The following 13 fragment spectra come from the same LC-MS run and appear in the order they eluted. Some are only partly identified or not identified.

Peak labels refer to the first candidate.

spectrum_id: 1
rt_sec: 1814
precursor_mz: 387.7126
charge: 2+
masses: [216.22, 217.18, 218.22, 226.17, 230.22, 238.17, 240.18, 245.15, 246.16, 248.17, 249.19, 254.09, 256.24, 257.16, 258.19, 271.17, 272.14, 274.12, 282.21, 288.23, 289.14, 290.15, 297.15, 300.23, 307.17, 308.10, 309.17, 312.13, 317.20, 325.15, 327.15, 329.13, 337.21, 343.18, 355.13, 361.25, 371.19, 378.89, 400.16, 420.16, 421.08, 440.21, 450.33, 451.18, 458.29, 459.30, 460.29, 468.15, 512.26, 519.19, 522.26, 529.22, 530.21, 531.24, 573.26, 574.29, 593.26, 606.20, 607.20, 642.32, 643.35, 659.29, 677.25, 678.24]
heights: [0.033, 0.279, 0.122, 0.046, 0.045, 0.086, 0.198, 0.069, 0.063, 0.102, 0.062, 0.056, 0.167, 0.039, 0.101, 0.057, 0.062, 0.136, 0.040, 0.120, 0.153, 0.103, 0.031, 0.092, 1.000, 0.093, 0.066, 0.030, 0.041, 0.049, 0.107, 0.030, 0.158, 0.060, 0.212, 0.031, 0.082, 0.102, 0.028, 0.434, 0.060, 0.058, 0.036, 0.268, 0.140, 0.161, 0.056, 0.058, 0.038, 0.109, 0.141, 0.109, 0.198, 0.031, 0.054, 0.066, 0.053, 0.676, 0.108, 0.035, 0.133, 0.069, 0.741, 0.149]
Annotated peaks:
307.17,y_2
420.16,y_3
519.19,y_4
606.20,y_5
677.25,y_6
256.24,b_3
355.13,b_4
468.15,b_5
289.14,y_2-H2O
659.29,y_6-H2O
238.17,b_3-H2O
337.21,b_4-H2O
378.89,prec-H2O^2
421.08,y_3 M+1
607.20,y_5 M+1
678.24,y_6 M+1
Potential peptides:
- PASVIC[Carbamidomethyl]K	confident
Molecular formula: C33H59N9O10S
Cleavages seen: 5 of 6
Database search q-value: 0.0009
From protein: 2-oxoglutarate dehydrogenase E1 component (odhA, P23129)
Cleavage: one end was not made by the enzyme

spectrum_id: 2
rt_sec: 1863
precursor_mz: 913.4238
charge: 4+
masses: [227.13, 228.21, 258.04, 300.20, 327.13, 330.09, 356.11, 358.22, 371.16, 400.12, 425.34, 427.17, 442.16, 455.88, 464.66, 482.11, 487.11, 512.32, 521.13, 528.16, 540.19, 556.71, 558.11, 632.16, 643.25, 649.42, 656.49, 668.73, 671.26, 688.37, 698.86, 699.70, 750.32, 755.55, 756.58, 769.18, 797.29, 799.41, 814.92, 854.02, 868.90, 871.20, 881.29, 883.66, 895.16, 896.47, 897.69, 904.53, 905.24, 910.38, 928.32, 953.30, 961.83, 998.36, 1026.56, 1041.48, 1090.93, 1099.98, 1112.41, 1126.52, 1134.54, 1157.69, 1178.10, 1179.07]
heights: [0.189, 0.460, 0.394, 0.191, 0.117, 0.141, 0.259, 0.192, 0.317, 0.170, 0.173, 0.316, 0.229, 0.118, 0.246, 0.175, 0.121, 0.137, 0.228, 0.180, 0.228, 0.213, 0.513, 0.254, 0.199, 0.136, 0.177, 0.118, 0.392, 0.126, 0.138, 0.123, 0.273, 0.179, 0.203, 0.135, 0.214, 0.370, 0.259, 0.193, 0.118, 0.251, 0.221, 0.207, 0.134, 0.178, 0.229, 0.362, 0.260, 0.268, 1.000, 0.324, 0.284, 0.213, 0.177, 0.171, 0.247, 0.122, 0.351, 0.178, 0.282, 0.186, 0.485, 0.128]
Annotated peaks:
400.12,y_3
656.49,y_5
755.55,y_6
998.36,y_8
1126.52,y_9
961.83,y_15^2
1026.56,y_16^2
1090.93,y_17^2
1134.54,y_18^2
1178.10,y_19^2
814.92,y_20^3
356.11,b_3
797.29,b_7
227.13,b_2-H2O or y_2-NH3
528.16,y_4 or a_5
Potential peptides:
- M[Oxidation]PE[Dehydrated]EAIQEIAVSSSEEQEQHHHQNEVQQRPK	possible
- M[Oxidation]PEE[Dehydrated]AIQEIAVSSSEEQEQHHHQNEVQQRPK	unlikely
- M[Oxidation]PEEAIQEIAVS[Dehydrated]SSEEQEQHHHQNEVQQRPK	unlikely
- M[Oxidation]PEEAIQE[Dehydrated]IAVSSSEEQEQHHHQNEVQQRPK	unlikely

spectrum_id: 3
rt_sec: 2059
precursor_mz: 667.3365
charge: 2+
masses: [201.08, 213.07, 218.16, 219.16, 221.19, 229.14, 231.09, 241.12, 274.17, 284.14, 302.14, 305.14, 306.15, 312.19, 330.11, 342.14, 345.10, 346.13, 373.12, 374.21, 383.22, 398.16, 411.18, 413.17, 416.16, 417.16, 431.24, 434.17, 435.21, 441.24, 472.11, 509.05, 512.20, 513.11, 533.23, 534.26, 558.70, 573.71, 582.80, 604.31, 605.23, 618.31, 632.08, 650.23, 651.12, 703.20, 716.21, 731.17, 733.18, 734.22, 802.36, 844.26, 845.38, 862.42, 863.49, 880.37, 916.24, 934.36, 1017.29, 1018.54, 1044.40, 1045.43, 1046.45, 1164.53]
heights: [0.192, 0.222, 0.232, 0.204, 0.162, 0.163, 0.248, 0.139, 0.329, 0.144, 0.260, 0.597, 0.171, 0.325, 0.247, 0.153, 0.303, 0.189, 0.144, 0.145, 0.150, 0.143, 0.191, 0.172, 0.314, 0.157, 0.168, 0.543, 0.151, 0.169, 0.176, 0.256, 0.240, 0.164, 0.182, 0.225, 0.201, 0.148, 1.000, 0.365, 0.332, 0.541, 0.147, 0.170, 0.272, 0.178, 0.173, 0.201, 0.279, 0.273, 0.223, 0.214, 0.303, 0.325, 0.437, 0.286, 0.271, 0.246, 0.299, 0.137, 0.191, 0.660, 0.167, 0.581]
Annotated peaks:
218.16,y_2
305.14,y_3
434.17,y_4
533.23,y_5
604.31,y_6
862.42,y_8
472.11,b_5
201.08,y_2-NH3
416.16,y_4-H2O
845.38,y_8-NH3
383.22,b_4-H2O
373.12,a_4
435.21,y_4 M+1
Potential peptides:
- VAFT[Dehydrated]AEEAVESAK	likely

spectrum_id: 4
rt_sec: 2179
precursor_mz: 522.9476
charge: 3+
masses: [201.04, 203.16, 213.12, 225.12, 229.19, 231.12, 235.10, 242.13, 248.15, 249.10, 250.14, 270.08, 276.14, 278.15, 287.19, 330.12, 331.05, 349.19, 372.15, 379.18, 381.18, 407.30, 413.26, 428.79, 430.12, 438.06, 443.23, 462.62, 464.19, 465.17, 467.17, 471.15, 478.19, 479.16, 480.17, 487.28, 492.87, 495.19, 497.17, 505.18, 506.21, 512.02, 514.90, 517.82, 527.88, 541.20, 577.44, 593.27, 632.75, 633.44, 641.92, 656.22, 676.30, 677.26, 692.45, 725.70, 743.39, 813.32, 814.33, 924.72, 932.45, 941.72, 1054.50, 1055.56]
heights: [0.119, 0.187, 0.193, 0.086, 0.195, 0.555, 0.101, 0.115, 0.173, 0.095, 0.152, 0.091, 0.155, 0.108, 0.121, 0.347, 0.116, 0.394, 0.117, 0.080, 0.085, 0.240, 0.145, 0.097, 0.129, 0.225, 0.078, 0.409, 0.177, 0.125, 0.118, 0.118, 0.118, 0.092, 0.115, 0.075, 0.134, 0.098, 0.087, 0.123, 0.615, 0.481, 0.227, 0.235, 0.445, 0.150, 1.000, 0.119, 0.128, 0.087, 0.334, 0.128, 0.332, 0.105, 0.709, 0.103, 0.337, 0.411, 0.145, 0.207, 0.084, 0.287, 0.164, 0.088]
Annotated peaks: none made
Potential peptides: unassigned

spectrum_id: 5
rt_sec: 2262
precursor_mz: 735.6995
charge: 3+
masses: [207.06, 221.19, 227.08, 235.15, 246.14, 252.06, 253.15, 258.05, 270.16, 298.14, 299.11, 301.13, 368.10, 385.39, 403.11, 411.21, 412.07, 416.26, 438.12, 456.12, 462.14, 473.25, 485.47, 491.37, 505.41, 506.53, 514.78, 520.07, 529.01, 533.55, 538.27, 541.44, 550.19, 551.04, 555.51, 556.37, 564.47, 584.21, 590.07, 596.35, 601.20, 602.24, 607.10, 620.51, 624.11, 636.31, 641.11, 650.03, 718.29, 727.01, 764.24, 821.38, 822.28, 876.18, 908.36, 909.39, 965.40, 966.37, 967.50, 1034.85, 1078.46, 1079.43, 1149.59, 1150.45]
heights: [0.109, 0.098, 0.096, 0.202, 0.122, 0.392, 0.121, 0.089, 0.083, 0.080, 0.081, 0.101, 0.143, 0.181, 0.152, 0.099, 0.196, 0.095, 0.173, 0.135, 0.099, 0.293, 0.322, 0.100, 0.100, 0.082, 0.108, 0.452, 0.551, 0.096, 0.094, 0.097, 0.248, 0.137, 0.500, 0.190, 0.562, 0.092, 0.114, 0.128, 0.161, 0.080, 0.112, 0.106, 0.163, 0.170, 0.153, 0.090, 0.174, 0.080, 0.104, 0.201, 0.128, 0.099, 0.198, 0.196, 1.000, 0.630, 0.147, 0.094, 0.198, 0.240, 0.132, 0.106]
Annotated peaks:
246.14,y_2
416.26,y_4
473.25,y_5
601.20,y_6
301.13,y_6^2
764.24,y_7
821.38,y_8
908.36,y_9
965.40,y_10
1078.46,y_11
1149.59,y_12
252.06,b_2
438.12,b_4
624.11,b_5
485.47,b_7^2
529.01,b_8^2
564.47,b_9^2
602.24,y_6 M+1
966.37,y_10 M+1
1150.45,y_12 M+1
Potential peptides:
- HNGEWK[Butyryl]FSAIGSGYQGGLAR	likely

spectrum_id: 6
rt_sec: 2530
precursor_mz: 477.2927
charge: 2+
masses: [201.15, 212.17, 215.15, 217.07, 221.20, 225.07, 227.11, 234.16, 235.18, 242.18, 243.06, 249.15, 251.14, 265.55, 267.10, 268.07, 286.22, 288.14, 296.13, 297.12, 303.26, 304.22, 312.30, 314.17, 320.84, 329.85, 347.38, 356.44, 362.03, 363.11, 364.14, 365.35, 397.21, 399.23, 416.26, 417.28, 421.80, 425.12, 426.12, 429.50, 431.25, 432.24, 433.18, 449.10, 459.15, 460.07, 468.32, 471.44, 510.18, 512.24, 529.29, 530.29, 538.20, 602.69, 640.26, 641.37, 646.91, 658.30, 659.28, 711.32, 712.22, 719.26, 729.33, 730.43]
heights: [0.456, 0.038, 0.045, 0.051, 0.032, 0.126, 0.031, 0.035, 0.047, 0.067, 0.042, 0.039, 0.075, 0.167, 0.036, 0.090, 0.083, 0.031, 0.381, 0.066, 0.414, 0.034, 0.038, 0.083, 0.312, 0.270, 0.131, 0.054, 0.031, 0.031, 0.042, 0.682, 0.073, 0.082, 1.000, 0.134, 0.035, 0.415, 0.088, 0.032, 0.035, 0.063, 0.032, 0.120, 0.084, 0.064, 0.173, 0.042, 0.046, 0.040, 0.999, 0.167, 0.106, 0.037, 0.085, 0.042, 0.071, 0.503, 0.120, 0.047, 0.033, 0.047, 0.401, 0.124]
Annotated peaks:
303.26,y_2
416.26,y_3
529.29,y_4
658.30,y_5
329.85,y_5^2
729.33,y_6
365.35,y_6^2
225.07,b_2
296.13,b_3
425.12,b_4
538.20,b_5
286.22,y_2-NH3
399.23,y_3-NH3
512.24,y_4-NH3
711.32,y_6-H2O
268.07,a_3
510.18,a_5
468.32,prec-H2O^2
417.28,y_3 M+1
426.12,b_4 M+1
530.29,y_4 M+1
659.28,y_5 M+1
730.43,y_6 M+1
Potential peptides:
- E[Dehydrated]IAEILKR	probable
Molecular formula: C43H76N12O12
Cleavages seen: 5 of 7
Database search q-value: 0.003
From protein: Small ribosomal subunit protein uS8 (rpsH, P12879)

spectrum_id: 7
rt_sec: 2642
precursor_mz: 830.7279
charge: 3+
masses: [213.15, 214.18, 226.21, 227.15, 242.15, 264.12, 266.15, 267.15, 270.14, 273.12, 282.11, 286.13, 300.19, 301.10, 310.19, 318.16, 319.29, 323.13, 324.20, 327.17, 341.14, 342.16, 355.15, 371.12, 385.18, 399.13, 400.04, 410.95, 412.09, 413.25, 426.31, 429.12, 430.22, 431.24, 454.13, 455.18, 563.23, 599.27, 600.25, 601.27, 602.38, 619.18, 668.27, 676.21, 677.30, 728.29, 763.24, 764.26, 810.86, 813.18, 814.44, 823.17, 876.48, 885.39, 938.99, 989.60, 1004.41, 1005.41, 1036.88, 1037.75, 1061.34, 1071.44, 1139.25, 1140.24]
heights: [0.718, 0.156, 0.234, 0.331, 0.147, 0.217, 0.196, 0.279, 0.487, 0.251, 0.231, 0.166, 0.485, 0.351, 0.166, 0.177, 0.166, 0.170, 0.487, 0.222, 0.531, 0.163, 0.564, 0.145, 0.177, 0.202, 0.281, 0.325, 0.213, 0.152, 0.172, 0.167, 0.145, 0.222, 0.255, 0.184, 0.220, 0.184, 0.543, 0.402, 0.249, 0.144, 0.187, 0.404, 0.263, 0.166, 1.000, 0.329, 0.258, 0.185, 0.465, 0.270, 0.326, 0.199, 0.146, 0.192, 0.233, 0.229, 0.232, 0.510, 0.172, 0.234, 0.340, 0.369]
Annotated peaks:
431.24,y_3
619.18,y_5
310.19,y_5^2
676.21,y_6
763.24,y_7
876.48,y_8
1004.41,y_9
1139.25,y_20^2
213.15,b_2
270.14,b_3
286.13,y_2-NH3
242.15,a_3
764.26,y_7 M+1
Potential peptides:
- LVGLEGFEHQ[Deamidated]YPDQLSGGMQQR	possible
- LVGLEGFEHQYPDQ[Deamidated]LSGGMQQR	possible
- LVGLEGFEHQYPDQLSGGMQQR with an M+1 precursor	unlikely
From protein: Glycine betaine transport ATP-binding protein OpuAA (opuAA, P46920)

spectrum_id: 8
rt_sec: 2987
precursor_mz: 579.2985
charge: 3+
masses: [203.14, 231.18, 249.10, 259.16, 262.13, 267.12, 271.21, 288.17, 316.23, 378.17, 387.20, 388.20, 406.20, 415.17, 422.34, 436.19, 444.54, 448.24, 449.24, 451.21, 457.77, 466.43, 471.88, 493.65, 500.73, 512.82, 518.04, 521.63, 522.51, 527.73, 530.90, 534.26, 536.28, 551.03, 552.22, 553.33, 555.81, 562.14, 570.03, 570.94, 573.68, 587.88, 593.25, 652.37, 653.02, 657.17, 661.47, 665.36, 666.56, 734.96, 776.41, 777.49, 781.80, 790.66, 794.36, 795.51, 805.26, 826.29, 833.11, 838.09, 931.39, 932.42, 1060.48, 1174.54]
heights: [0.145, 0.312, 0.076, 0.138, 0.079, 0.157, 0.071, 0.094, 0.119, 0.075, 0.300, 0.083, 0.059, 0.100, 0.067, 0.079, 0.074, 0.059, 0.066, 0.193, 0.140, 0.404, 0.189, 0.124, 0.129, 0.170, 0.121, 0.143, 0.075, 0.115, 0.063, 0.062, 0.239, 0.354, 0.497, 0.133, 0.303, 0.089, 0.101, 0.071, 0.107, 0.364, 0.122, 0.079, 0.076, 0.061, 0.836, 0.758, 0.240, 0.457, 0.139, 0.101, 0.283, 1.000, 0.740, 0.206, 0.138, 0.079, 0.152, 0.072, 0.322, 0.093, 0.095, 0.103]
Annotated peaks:
288.17,y_2
451.21,y_3
552.22,y_4
665.36,y_5
794.36,y_6
931.39,y_7
466.43,y_7^2
1060.48,y_8
530.90,y_8^2
1174.54,y_9
587.88,y_9^2
661.47,y_10^2
734.96,y_11^2
518.04,y_12^3
833.11,y_13^2
555.81,y_13^3
415.17,b_4
562.14,b_5
805.26,b_7
471.88,b_8^2
536.28,b_9^2
593.25,b_10^2
781.80,b_13^2
652.37,y_10-H2O^2
387.20,a_4
776.41,y_12^2 or y_6-H2O
553.33,y_4 M+1
666.56,y_5 M+1
795.51,y_6 M+1
932.42,y_7 M+1
Potential peptides:
- ALT[Dehydrated]FFNEHELTYLR	probable
Molecular formula: C82H118N20O22
Cleavages seen: 13 of 13
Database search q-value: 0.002
From protein: Glucose-6-phosphate isomerase (pgi, P80860)

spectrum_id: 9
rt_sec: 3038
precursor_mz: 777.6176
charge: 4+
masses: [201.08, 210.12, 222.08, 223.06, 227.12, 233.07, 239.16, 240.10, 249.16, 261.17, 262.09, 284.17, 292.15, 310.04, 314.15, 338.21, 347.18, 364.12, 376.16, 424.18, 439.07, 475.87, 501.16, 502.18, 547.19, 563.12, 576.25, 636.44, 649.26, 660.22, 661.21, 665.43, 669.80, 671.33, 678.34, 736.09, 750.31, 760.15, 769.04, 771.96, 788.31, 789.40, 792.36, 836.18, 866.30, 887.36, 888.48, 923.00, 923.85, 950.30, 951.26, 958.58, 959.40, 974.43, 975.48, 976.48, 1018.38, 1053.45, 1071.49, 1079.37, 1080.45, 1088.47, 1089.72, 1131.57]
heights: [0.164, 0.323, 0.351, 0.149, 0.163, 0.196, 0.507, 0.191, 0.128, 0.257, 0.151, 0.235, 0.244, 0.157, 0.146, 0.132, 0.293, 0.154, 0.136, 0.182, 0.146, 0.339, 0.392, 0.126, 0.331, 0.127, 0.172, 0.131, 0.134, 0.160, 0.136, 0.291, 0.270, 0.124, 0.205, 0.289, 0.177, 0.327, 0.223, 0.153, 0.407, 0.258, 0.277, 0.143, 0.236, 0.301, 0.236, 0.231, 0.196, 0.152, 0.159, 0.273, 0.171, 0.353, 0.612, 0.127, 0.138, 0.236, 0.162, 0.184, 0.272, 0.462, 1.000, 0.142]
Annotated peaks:
501.16,y_4
950.30,y_8
475.87,y_8^2
678.34,b_12^2
736.09,b_13^2
792.36,b_14^2
866.30,b_15^2
923.00,b_16^2
958.58,b_17^2
1079.37,y_9 or b_19^2
502.18,y_4 M+1
Potential peptides:
- KIAGENPDYHTEDLFNAIENGDYPAWK	probable
Molecular formula: C140H199N35O46
Cleavages seen: 8 of 26
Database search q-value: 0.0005
From protein: Vegetative catalase (katA, P26901)
Cleavage: one end was not made by the enzyme

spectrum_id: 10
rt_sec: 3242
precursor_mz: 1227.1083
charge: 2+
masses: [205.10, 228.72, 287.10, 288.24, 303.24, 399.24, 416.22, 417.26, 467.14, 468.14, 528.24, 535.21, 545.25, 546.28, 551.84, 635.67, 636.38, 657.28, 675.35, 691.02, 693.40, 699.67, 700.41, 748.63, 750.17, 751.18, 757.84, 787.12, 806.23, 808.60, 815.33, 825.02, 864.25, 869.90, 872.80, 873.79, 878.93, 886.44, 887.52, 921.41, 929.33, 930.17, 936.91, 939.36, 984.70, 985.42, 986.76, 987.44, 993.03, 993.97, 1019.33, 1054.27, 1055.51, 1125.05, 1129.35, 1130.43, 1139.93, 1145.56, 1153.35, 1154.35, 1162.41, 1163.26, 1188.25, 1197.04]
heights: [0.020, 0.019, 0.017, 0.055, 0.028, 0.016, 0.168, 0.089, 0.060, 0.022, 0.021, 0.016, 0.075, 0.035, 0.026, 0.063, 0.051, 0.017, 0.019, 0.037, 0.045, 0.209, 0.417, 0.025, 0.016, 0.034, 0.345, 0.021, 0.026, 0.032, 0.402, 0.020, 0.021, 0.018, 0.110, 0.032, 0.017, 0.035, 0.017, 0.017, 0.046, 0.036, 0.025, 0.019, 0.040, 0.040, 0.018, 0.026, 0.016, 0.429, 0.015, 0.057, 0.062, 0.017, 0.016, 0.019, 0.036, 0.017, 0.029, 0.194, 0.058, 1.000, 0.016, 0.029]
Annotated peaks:
303.24,y_2
416.22,y_3
545.25,y_4
886.44,y_7
700.41,y_11^2
757.84,y_12^2
815.33,y_13^2
872.80,y_14^2
993.97,y_16^2
467.14,b_4
1054.27,b_9
1154.35,b_19^2
528.24,y_4-NH3
806.23,b_7-H2O
468.14,b_4 M+1
546.28,y_4 M+1
887.52,y_7 M+1
Potential peptides:
- FGFDIEDDDIRN[Deamidated]EVLEELRK	possible
- FGFDIEDDDIRNEVLEELRK with an M+1 precursor	unlikely
From protein: 5-amino-6-(5-phospho-D-ribitylamino)uracil phosphatase YcsE (ycsE, P42962)

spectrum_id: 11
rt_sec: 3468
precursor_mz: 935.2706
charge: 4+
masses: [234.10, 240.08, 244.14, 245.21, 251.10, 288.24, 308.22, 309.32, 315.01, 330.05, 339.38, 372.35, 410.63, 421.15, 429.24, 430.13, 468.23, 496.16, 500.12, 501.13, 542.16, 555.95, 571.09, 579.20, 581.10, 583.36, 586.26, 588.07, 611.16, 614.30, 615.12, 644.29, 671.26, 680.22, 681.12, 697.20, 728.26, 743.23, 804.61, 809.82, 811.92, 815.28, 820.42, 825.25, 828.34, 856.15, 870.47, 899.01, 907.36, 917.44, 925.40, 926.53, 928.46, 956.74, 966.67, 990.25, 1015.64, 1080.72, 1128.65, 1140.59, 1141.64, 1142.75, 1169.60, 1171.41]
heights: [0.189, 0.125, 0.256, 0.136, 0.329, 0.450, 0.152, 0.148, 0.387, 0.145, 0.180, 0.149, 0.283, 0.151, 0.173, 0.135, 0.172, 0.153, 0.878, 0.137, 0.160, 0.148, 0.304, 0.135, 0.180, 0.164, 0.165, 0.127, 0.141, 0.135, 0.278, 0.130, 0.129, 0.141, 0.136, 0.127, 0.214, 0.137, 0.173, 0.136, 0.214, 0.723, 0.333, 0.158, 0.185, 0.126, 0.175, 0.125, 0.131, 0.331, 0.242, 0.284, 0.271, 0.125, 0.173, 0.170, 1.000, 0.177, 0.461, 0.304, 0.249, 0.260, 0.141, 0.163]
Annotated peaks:
244.14,y_2
372.35,y_3
429.24,y_4
542.16,y_5
1140.59,y_11
571.09,y_11^2
251.10,b_2
308.22,b_3
421.15,b_4
697.20,b_6
828.34,b_7
925.40,b_17^2
990.25,b_18^2
1169.60,b_10 or y_23^2
Potential peptides:
- IHGIYLMQNVTKPGALIEVGFLSNPSEATLLGKPK with an M+2 precursor	probable
Molecular formula: C171H279N43O48S
Cleavages seen: 12 of 34
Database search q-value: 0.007
From protein: Germination-specific N-acetylmuramoyl-L-alanine amidase (cwlD, P50864)

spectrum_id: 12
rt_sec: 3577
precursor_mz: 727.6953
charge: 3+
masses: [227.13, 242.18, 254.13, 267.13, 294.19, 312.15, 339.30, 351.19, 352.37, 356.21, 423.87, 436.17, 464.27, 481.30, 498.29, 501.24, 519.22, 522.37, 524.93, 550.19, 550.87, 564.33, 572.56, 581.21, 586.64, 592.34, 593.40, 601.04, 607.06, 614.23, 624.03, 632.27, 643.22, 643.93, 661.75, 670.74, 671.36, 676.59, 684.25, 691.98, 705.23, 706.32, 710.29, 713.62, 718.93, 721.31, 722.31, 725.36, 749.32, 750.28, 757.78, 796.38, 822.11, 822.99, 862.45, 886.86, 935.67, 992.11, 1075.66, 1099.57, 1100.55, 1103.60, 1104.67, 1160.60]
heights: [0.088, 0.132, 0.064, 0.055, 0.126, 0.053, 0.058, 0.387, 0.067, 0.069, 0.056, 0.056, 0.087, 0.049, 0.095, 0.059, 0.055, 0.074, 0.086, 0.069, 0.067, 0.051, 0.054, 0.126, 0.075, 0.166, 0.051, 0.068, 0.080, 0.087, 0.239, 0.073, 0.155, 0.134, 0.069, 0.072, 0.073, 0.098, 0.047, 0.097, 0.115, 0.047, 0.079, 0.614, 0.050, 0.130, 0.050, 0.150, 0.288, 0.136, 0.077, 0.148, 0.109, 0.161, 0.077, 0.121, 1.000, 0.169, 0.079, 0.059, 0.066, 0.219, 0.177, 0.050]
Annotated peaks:
519.22,y_4
632.27,y_5
524.93,y_9^2
676.59,y_12^2
757.78,y_13^2
886.86,y_15^2
992.11,y_17^2
312.15,b_3
294.19,b_3-H2O
624.03,b_11^2 or y_16^3
935.67,y_16^2 or y_8
Potential peptides:
- VVIPEEYMGDIMGDITSRR	confident
Molecular formula: C93H153N25O31S2
Cleavages seen: 8 of 18
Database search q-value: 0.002
From protein: Elongation factor G (fusA, P80868)
Cleavage: one end was not made by the enzyme

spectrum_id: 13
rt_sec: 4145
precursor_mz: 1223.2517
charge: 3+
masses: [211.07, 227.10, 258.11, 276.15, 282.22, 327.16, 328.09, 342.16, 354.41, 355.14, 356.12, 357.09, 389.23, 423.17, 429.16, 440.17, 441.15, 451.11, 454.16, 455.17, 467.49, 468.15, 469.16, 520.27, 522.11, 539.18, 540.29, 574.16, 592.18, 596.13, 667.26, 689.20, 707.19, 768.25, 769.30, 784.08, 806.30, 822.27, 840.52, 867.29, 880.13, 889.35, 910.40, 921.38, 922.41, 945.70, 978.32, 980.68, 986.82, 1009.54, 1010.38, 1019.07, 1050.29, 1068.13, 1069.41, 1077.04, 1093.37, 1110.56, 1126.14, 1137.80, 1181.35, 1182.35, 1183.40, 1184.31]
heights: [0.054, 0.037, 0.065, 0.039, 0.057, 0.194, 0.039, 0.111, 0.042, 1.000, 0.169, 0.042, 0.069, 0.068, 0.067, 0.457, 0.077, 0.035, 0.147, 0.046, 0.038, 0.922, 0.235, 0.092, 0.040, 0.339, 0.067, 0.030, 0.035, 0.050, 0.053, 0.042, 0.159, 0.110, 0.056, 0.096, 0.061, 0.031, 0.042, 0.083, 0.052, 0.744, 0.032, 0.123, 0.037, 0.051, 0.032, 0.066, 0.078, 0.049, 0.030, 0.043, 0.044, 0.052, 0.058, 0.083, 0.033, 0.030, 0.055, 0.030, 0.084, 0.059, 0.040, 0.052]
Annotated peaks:
276.15,y_2
389.23,y_3
520.27,y_4
667.26,y_5
768.25,y_6
867.29,y_7
784.08,y_14^2
840.52,y_15^2
889.35,y_16^2
945.70,y_17^2
1019.07,y_18^2
1077.04,y_19^2
1126.14,y_20^2
355.14,b_3
468.15,b_4
539.18,b_5
596.13,b_6
451.11,b_4-NH3
327.16,a_3
440.17,a_4
356.12,b_3 M+1
469.16,b_4 M+1
540.29,b_5 M+1
769.30,y_6 M+1
Potential peptides:
- C[Carbamidomethyl]N[Ammonia-loss]PLAGDPEDSYDVDFIPIGTGKNEIVTFMLEK	likely

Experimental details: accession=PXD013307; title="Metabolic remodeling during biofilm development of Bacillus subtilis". Source species: Bacillus subtilis subsp. subtilis NCIB 3610 = ATCC 6051 = DSM 10. Time-resolved study of metabolic remodeling during pellicle biofilm development in Bacillus subtilis, combining metabolomics, transcriptomics and proteomics. Biofilm cells were sampled at time points from 8 to 32 hours of growth; these runs are proteomic analyses of late biofilm time points. Recorded for this sample: strain: NCIB 3610; material: pellicle biofilm cells; time: 32 h. Proteolysis: trypsin. Fragmentation was done with HCD. The fragment scans are low resolution (about ±0.5 m/z).